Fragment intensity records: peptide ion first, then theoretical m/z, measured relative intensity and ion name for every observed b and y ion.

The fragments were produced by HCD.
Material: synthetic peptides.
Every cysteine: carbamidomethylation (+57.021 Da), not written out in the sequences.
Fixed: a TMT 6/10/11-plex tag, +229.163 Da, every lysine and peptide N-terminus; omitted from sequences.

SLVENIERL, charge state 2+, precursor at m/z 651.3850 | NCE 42
132.102|5 y1
288.203|39 y2
317.202|50 b1
417.246|10 y3
430.286|67 b2
529.355|65 b3
585.838|11 b8++
644.373|25 y5
658.397|81 b4
772.440|100 b5
872.484|18 y7
885.524|16 b6
985.568|11 y8
1014.567|17 b7

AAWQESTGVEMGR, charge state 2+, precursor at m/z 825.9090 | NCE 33
175.119|58 y1
232.140|9 y2
301.207|73 b1
363.181|56 y3
372.244|100 b2
492.223|10 y4
558.324|42 b3
648.313|8 y6
686.382|35 b4
749.361|10 y7
815.425|47 b5
836.393|64 y8
902.457|19 b6
965.436|31 y9
1003.505|16 b7
1060.526|36 b8
1093.494|35 y10
1159.594|31 b9
1279.574|61 y11
1288.637|24 b10
1350.611|55 y12
1419.678|7 b11
1476.699|11 b12

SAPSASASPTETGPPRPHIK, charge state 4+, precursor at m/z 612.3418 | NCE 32
317.202|1 b1
376.276|4 y1
388.239|9 b2
487.951|1 y11+++
488.816|1 y6++
520.302|30 y12+++
537.343|18 y7++
549.312|8 y13+++
565.853|28 y8++
572.324|9 b4
616.377|34 y9++
643.361|17 b5
680.899|25 y10++
723.471|2 y4
730.393|16 b6
731.422|32 y11++
779.949|100 y12++
801.430|17 b7
823.465|24 y13++
858.983|6 y14++
888.462|29 b8
902.499|3 y15++

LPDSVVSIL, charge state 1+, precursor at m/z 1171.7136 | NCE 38
343.254|100 b1
440.307|4 b2
555.334|64 b3
642.366|52 b4
741.434|35 b5
840.503|19 b6
927.535|15 b7
1040.619|1 b8

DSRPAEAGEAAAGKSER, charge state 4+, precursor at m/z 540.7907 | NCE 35
175.119|24 y1
294.669|26 b3++
345.197|39 b1
378.714|1 b5++
391.194|1 y3
403.240|3 y5++
432.229|2 b2
438.759|4 y6++
443.235|10 b6++
474.277|7 y7++
478.754|3 b7++
507.264|4 b8++
509.796|23 y8++
524.944|4 y14+++
571.786|28 b9++
574.317|5 y9++
588.330|2 b3
590.656|13 b14+++
602.828|23 y10++
605.989|100 y16+++
607.304|19 b10++
619.667|7 b15+++
638.346|27 y11++
642.823|13 b11++
662.681|36 b16+++
678.341|5 b12++
702.868|13 y12++
738.386|4 y13++
786.913|17 y14++
805.473|2 y5

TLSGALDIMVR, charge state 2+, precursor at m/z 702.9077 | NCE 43
175.119|54 y1
274.187|9 y2
331.218|38 b1
405.228|11 y3
444.302|18 b2
518.312|100 y4
531.334|13 b3
588.355|16 b4
633.339|6 y5
659.393|39 b5
746.423|3 y6
772.477|10 b6
817.460|3 y7
874.482|7 y8
887.504|89 b7
961.514|14 y9
1000.588|12 b8
1074.598|11 y10
1131.628|8 b9
1230.697|3 b10

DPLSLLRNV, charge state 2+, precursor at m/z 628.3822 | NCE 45
232.129|5 y2
345.197|91 b1
388.230|6 y3
442.250|10 b2
501.314|4 y4
512.821|12 b7++
555.334|18 b3
569.843|2 b8++
642.366|45 b4
701.430|8 y6
755.450|27 b5
814.515|5 y7
868.534|8 b6
911.567|100 y8